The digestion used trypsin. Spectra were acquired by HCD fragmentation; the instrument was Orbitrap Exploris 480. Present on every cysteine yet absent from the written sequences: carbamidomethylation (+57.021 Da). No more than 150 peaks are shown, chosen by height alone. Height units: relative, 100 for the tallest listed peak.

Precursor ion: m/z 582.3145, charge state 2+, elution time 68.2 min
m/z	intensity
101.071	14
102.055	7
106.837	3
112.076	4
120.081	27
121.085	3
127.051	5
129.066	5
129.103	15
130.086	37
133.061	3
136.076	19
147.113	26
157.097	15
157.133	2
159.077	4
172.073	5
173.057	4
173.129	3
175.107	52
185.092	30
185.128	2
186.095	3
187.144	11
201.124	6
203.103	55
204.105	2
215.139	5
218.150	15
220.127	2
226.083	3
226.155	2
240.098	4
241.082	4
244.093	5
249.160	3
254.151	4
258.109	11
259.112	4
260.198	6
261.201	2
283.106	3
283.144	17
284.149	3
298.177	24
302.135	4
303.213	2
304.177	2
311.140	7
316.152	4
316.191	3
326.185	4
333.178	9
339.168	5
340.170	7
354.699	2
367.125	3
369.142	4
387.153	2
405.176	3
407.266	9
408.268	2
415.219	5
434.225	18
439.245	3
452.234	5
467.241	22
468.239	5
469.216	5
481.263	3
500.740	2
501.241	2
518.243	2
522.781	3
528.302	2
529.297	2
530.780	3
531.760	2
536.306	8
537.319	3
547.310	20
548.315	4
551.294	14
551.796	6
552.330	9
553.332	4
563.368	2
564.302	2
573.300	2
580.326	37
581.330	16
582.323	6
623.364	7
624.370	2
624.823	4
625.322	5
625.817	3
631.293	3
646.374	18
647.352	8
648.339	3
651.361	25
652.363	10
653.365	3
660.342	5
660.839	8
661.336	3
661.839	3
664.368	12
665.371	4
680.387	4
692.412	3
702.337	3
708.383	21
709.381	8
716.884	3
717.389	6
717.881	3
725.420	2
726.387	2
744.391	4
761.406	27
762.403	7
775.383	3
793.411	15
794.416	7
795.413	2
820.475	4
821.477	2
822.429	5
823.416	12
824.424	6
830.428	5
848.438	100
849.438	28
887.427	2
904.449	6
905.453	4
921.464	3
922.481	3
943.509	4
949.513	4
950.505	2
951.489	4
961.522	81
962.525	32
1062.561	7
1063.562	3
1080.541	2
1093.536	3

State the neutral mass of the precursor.
The calculation (m/z − 1.00728) × 2 returns 1162.614 Da.

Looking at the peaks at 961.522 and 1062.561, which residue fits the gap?
Gap 101.039: threonine (T), residue mass 101.048.

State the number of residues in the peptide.
Residues: 11.

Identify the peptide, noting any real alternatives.
TTLSDVLTDAK (99%)

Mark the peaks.
147.113 y1; 218.150 y2; 333.178 y3; 434.225 y4; 547.310 y5; 646.374 y6; 761.406 y7; 848.438 y8; 961.522 y9; 481.263 y9^2; 1062.561 y10; 203.103 b2; 316.191 b3; 518.243 b5; 129.103 y1-18; 130.086 y1-17; 201.124 y2-17; 316.152 y3-17; 529.297 y5-18; 830.428 y8-18; 943.509 y9-18; 522.781 y10-18^2; 185.092 b2-18; 298.177 b3-18; 175.107 a2; 187.144 int(TL-28); 215.139 int(TL); 302.135 int(SDV); 415.219 int(LSDV); 186.095 b2-18 iso1; 204.105 b2 iso1; 548.315 y5 iso1; 762.403 y7 iso1; 849.438 y8 iso1; 962.525 y9 iso1; 1063.562 y10 iso1
Looks chimeric with: RFYLAGNQEQEFLK/3 at m/z 581.63, with 260.198 y2; 304.177 b2; 407.266 y3; 467.241 b3; 536.306 y4; 580.326 b4; 651.361 b5; 664.368 y5; 708.383 b6; 793.411 y6; 822.429 b7; 921.464 y7